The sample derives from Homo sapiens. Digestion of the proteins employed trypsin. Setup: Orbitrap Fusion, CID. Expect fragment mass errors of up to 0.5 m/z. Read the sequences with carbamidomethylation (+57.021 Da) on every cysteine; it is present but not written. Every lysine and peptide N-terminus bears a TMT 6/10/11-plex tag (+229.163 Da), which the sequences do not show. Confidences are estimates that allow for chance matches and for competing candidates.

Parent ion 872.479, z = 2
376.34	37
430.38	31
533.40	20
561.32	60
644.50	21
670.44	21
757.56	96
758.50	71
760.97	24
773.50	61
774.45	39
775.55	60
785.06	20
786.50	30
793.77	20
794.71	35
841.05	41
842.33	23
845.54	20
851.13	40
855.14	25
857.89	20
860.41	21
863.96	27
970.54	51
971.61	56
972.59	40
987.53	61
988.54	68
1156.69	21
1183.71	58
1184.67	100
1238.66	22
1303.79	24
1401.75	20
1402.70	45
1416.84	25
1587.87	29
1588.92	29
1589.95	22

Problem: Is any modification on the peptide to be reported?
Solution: No, none.

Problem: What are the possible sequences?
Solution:
  ISMPDVDLHMK [confident]

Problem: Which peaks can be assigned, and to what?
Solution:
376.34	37 [y1]
430.38	31 [b2]
533.40	20 [a3]
561.32	60 [b3]
644.50	21 [y3]
670.44	21 [?]
757.56	96 [y4]
758.50	71 [?]
760.97	24 [?]
773.50	61 [b5]
774.45	39 [b5 M+1]
775.55	60 [?]
785.06	20 [?]
786.50	30 [?]
793.77	20 [?]
794.71	35 [?]
841.05	41 [?]
842.33	23 [?]
845.54	20 [?]
851.13	40 [?]
855.14	25 [?]
857.89	20 [?]
860.41	21 [?]
863.96	27 [?]
970.54	51 [?]
971.61	56 [y6]
972.59	40 [y6 M+1]
987.53	61 [b7]
988.54	68 [?]
1156.69	21 [?]
1183.71	58 [y8]
1184.67	100 [?]
1238.66	22 [?]
1303.79	24 [?]
1401.75	20 [y10]
1402.70	45 [?]
1416.84	25 [?]
1587.87	29 [?]
1588.92	29 [?]
1589.95	22 [?]

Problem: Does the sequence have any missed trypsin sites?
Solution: It has none.